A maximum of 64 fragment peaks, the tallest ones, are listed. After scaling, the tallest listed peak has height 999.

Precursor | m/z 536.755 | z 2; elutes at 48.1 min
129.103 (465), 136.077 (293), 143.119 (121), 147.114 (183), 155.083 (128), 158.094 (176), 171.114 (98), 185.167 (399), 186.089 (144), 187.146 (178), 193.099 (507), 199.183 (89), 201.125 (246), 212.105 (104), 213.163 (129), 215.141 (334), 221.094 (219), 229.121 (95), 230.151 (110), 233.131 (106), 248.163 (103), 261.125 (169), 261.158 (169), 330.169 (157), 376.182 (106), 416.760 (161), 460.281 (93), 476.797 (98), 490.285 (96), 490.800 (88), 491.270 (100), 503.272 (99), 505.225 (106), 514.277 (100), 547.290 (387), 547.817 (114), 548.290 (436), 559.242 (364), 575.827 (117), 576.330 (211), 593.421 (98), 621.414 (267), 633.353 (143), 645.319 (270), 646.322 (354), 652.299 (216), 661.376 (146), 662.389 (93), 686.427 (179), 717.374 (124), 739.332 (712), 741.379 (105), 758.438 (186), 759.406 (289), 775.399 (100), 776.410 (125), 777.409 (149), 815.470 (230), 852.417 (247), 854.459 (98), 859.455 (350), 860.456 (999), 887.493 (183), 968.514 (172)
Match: GYISFEDNK (prob. 99%)
Modifications: none | Calculated mass: 1071.4873 Da | Intensity explained: 24% | Backbone bonds with an ion: 7 of 8 | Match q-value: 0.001 | Measured neutral mass: 1071.495 Da | Residues whose order the peaks leave open: G1-Y2
Peak labels: y1-H2O (129.103); imm Y (136.077); y1 (147.114); a2 (193.099); b2 (221.094); y2 (261.158); y3 (376.182); y4 (505.225); y5 (652.299); y6 (739.332); y7 (852.417)

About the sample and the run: Digestion of the proteins employed trypsin. The instrument in this experiment was Orbitrap Fusion Lumos; ions were fragmented by HCD.